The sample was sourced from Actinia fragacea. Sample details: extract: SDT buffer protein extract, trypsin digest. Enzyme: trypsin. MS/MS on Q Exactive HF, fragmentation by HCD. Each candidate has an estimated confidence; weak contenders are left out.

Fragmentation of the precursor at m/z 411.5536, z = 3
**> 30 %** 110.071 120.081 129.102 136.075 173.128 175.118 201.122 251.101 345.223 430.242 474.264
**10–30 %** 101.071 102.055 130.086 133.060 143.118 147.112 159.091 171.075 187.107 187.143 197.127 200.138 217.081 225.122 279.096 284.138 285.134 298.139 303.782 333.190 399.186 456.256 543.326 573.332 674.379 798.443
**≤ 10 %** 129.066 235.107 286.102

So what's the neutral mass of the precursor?
Applying (m/z − 1.00728) × 3 yields 1231.639 Da.

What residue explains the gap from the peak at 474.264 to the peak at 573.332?
Measured gap 99.068 versus residue mass 99.068: a match to valine (V).

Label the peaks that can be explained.
* 102.055 = Imm-E
* 175.118 = y1
* 217.081 = b2
* 286.102 = b3-H2O
* 345.223 = y3
* 399.186 = b4-H2O
* 456.256 = y4-H2O
* 474.264 = y4
* 573.332 = y5
* 674.379 = y6
* 798.443 = y8-H2O

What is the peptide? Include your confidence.
1. TDSIAATVEGLR, 99%

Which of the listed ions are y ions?
y1, y3, y4, y5 and y6.

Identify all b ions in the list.
b2.

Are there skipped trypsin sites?
Count: 0.

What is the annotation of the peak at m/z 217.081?
You are looking at b2 at m/z 217.081, which corresponds to the first 2 residues (TD), charge 1+.